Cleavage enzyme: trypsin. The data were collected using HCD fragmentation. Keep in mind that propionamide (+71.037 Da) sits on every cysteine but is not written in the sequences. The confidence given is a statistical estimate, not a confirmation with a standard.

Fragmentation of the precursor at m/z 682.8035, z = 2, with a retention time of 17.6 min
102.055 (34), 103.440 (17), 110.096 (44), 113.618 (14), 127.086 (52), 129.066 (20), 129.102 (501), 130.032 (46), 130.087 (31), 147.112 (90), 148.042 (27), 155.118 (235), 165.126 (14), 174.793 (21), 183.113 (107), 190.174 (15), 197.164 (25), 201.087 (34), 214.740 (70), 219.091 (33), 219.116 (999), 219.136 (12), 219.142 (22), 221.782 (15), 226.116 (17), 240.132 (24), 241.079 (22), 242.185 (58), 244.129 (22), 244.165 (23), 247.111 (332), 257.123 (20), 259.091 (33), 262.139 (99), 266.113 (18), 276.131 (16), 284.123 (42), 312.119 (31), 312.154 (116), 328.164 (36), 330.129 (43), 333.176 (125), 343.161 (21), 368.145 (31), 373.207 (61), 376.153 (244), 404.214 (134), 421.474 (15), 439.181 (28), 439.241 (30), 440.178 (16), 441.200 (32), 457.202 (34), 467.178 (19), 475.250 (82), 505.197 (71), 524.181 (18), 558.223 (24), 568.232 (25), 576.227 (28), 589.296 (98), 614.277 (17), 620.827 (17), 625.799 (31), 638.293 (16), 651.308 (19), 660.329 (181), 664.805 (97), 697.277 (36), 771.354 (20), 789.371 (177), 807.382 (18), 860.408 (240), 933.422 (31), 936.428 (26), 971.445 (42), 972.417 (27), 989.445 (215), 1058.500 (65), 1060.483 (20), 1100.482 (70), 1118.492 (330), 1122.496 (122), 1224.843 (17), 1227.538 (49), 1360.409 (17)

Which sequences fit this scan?
M[Oxidation]VEEAEANAAADK
Chance of being right: 99%
Lower-ranked matches: none

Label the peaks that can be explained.
102.06 (imm(E)), 129.10 (y1-H2O), 130.09 (y1-NH3), 147.11 (y1), 183.11 (b2-CH4SO), 201.09 (EA internal), 219.12 (a2), 244.13 (y2-H2O), 247.11 (b2), 257.12 (ANA internal), 259.09 (EE internal), 262.14 (y2), 312.12 (EEA-H2O internal), 312.15 (b3-CH4SO), 328.16 (ANAA internal), 330.13 (EEA internal), 333.18 (y3), 376.15 (b3), 404.21 (y4), 441.20 (b4-CH4SO), 475.25 (y5), 505.20 (b4), 558.22 (b5-H2O), 576.23 (b5), 589.30 (y6), 660.33 (y7), 771.35 (y8-H2O), 789.37 (y8), 860.41 (y9), 971.45 (y10-H2O), 972.42 (y10-NH3), 989.45 (y10), 1100.48 (y11-H2O), 1118.49 (y11)

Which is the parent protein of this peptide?
Chaperone protein DnaK (dnaK, G9FI63, Phaeocystis antarctica), residues 509 to 521; the same sequence is also encoded elsewhere (other genes: 1).